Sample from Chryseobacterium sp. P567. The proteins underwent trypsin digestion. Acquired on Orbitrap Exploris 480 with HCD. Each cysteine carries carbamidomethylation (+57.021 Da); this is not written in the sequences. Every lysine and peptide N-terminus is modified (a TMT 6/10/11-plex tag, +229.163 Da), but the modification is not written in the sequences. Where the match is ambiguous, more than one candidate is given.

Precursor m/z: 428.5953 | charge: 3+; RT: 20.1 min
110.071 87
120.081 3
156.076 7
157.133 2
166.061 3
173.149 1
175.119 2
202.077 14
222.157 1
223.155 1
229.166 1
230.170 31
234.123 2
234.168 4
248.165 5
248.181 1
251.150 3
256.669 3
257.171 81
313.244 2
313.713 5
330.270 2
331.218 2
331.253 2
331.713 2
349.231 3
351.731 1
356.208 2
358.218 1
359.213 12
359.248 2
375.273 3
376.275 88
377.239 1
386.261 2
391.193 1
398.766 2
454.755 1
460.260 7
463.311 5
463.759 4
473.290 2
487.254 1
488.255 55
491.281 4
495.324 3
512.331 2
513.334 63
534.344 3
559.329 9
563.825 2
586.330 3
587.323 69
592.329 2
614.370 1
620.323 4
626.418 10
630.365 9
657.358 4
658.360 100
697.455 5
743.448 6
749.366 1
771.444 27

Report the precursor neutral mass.
The neutral mass is 1282.764 Da, from (m/z − 1.00728) × 3.

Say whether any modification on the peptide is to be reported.
None.

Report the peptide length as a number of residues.
Its length is 7 residues.

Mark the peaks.
376.28,y1+
513.33,y2+
257.17,y2++
626.42,y3+
313.71,y3++
697.46,y4+
349.23,y4++
398.77,y5++
359.21,b1+
488.26,b2+
587.32,b3+
658.36,b4+
771.44,b5+
454.76,b6++
359.25,y1-NH3+
495.32,y2-H2O+
331.22,a1+
460.26,a2+
559.33,a3+
630.37,a4+
743.45,a5+
223.16,int. LH-CO
251.15,int. LH
110.07,imm H
230.17,cleaved tag

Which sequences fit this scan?
EEVALHK
Estimated confidence: 99%
Runners-up: none in contention